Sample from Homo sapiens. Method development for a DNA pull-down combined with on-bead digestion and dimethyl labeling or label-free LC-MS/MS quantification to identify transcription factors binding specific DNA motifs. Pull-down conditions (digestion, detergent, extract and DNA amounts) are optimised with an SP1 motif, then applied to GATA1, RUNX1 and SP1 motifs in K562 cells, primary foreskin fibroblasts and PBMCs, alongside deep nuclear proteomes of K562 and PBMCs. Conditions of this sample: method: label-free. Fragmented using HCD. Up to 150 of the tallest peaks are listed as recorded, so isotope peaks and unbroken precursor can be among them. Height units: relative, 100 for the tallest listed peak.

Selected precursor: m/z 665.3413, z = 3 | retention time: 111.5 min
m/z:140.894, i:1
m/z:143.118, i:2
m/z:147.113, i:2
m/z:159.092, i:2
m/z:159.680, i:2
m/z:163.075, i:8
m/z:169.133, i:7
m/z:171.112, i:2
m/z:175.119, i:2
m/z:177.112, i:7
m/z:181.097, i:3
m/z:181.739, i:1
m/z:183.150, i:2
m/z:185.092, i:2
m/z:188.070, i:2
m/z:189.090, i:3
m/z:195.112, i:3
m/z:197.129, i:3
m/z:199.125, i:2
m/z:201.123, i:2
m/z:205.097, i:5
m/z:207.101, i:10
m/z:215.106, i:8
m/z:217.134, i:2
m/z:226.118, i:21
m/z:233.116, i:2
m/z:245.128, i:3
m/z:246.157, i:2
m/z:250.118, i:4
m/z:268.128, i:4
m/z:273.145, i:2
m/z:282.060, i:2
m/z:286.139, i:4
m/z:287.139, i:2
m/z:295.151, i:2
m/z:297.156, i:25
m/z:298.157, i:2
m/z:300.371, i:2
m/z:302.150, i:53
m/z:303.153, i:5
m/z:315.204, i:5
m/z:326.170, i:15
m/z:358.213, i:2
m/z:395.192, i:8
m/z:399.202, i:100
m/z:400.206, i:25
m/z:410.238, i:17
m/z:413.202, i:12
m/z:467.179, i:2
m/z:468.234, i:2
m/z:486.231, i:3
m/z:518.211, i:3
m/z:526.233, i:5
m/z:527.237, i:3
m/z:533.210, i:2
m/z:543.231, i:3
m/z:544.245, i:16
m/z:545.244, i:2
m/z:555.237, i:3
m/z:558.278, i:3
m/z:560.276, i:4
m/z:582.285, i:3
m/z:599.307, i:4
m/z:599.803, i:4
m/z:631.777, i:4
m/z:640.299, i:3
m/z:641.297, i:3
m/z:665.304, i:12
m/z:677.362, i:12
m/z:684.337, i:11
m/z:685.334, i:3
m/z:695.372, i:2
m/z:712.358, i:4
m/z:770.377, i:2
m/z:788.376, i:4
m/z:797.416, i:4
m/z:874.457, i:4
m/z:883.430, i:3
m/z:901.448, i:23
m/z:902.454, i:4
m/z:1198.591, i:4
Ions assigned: 159.092 = immonium W, 169.133 = a2, 185.092 = internal-SP, 195.112 = internal-PP, 197.129 = b2, 205.097 = y1, 217.134 = internal-PF-CO, 226.118 = internal-PQ, 245.128 = internal-PF, 268.128 = internal-PTS-H2O, 286.139 = internal-PTS, 287.139 = internal-PTS M+1, 297.156 = internal-PQA, 298.157 = internal-PQA M+1, 302.150 = y2, 303.153 = y2 M+1, 326.170 = b3, 358.213 = internal-PFL, 395.192 = b4-H2O, 399.202 = y3, 400.206 = y3 M+1, 410.238 = internal-LPQA, 413.202 = b4, 486.231 = y4, 526.233 = b5-H2O, 527.237 = b5-H2O M+1, 544.245 = b5, 545.244 = b5 M+1, 641.297 = b6, 684.337 = y6, 797.416 = y7, 883.430 = b8-H2O, 901.448 = b8, 902.454 = b8 M+1
Proposed sequence: PVESMPFLPQALPTSPPW, 99%
Mods: none; Formula: C95H140N20O25S; Mass error: +0.1 ppm; Share of listed intensity explained: 70%; Source protein: Vascular endothelial zinc finger 1 (VEZF1, Q14119); Protein positions: 504-521; Organism: Homo sapiens; Order not shown by the fragments: P1-V2, F7-L8, P9-A11, P13-T14